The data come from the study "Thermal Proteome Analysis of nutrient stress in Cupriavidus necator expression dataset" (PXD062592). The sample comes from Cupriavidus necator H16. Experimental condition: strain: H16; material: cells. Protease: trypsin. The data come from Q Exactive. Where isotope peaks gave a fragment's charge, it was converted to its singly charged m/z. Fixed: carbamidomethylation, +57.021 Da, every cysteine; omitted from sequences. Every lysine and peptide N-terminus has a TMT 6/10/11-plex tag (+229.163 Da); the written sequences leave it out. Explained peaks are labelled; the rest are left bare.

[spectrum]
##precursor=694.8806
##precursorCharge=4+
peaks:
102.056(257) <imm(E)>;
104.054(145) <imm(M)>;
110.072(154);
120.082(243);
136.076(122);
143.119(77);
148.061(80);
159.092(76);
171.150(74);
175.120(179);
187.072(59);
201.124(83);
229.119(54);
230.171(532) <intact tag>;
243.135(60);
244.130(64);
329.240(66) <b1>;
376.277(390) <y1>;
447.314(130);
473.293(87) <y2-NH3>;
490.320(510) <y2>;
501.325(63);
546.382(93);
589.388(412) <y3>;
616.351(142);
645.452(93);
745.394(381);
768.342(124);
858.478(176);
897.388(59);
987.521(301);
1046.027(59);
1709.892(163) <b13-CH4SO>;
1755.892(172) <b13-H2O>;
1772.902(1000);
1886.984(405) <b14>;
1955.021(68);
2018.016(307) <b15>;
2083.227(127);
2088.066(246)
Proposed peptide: VEGQELLVM(+15.99)REEDIMAVVNK
Match probability: 0.55
Alternative assignments: VEGQELLVMREEDIM(+15.99)AVVNK (confidence 0.35)
Protein: Co-chaperonin GroES (groES, Q0KDR8)
Measured neutral mass: 2775.493 Da